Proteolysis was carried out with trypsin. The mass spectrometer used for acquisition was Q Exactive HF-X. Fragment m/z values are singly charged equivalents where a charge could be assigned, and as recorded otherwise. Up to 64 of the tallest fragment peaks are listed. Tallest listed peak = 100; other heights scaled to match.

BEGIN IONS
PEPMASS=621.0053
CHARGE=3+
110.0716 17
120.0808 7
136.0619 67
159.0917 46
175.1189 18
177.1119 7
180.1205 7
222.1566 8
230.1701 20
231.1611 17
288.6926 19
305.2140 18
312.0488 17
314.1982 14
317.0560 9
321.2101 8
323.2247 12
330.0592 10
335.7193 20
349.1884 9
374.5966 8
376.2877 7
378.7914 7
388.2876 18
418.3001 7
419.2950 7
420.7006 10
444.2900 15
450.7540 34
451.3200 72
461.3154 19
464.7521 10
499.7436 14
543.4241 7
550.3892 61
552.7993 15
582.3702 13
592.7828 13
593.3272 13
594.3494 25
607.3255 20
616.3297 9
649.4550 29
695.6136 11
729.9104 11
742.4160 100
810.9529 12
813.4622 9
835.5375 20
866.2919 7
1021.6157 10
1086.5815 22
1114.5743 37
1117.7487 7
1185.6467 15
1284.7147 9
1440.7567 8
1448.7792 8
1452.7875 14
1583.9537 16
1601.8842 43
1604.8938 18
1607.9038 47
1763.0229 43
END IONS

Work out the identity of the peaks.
{"742.4160": "b4-H3PO4", "451.3200": "y1", "550.3892": "y2", "159.0917": "imm(W)", "1114.5743": "b6-H3PO4", "649.4550": "y3", "835.5375": "y4", "607.3255": "b7-H3PO4 2+", "461.3154": "b1", "305.2140": "tag ion", "231.1611": "b1 2+", "314.1982": "b3-H3PO4 2+", "464.7521": "b5-H3PO4 2+", "1021.6157": "y5", "420.7006": "b4 2+"}

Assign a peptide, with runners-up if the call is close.
(+304.21)-RPS(+79.97)DWWVVK(+304.21) (almost certain)

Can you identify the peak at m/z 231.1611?
m/z 231.1611 is due to b1 2+, that is, the first residue (R), charge 2+.

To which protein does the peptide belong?
Centromere protein C (CENPC, Q03188), residues 526 to 534.